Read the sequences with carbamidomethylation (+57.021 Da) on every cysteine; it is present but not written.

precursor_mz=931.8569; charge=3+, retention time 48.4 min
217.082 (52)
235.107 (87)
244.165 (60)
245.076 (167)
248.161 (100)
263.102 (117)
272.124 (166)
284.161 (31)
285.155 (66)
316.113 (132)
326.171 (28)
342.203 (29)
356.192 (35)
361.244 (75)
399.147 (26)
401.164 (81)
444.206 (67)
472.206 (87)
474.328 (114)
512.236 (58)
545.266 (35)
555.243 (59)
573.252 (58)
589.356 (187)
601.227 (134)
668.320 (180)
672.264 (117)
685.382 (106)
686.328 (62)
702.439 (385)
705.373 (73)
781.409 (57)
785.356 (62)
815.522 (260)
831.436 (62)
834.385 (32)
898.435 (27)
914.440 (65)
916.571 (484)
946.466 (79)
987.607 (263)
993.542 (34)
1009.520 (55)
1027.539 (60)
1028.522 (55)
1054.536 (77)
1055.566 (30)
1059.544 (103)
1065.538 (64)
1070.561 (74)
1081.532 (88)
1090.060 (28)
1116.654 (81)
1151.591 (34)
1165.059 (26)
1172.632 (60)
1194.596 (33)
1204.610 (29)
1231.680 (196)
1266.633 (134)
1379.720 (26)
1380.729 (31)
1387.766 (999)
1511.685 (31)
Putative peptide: (+42.01)-SDVAALHKAIMVKGVDEATIIDILTK
P(correct): 0.85
Share of listed intensity explained: 58% | Precursor neutral mass: 2792.549 Da | Order taken from the database: S1-D2, V3-K13, G14-V15, T25-K26
Peaks accounted for:
217.082 (52) [a2]
235.107 (87) [unknown]
244.165 (60) [unknown]
245.076 (167) [b2]
248.161 (100) [y2]
263.102 (117) [unknown]
272.124 (166) [internal GVD]
284.161 (31) [unknown]
285.155 (66) [unknown]
316.113 (132) [internal DEA]
326.171 (28) [unknown]
342.203 (29) [internal IID]
356.192 (35) [unknown]
361.244 (75) [y3]
399.147 (26) [unknown]
401.164 (81) [internal GVDE]
444.206 (67) [unknown]
472.206 (87) [unknown]
474.328 (114) [y4]
512.236 (58) [unknown]
545.266 (35) [unknown]
555.243 (59) [unknown]
573.252 (58) [unknown]
589.356 (187) [y5]
601.227 (134) [unknown]
668.320 (180) [unknown]
672.264 (117) [unknown]
685.382 (106) [y13-H2O 2+]
686.328 (62) [unknown]
702.439 (385) [y6]
705.373 (73) [unknown]
781.409 (57) [unknown]
785.356 (62) [unknown]
815.522 (260) [y7]
831.436 (62) [unknown]
834.385 (32) [unknown]
898.435 (27) [unknown]
914.440 (65) [unknown]
916.571 (484) [y8]
946.466 (79) [unknown]
987.607 (263) [y9]
993.542 (34) [unknown]
1009.520 (55) [unknown]
1027.539 (60) [unknown]
1028.522 (55) [unknown]
1054.536 (77) [unknown]
1055.566 (30) [unknown]
1059.544 (103) [unknown]
1065.538 (64) [unknown]
1070.561 (74) [unknown]
1081.532 (88) [unknown]
1090.060 (28) [unknown]
1116.654 (81) [y10]
1151.591 (34) [unknown]
1165.059 (26) [unknown]
1172.632 (60) [unknown]
1194.596 (33) [unknown]
1204.610 (29) [unknown]
1231.680 (196) [y11]
1266.633 (134) [unknown]
1379.720 (26) [unknown]
1380.729 (31) [unknown]
1387.766 (999) [y13]
1511.685 (31) [unknown]

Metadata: Derived from Homo sapiens. Sample details: run type: fraction series; strain: MHCC97H; material: cells; health: hepatocellular carcinoma; method: Q Exactive, data-dependent LC-MS/MS; fraction: fraction 8. Which fragmentation method? HCD.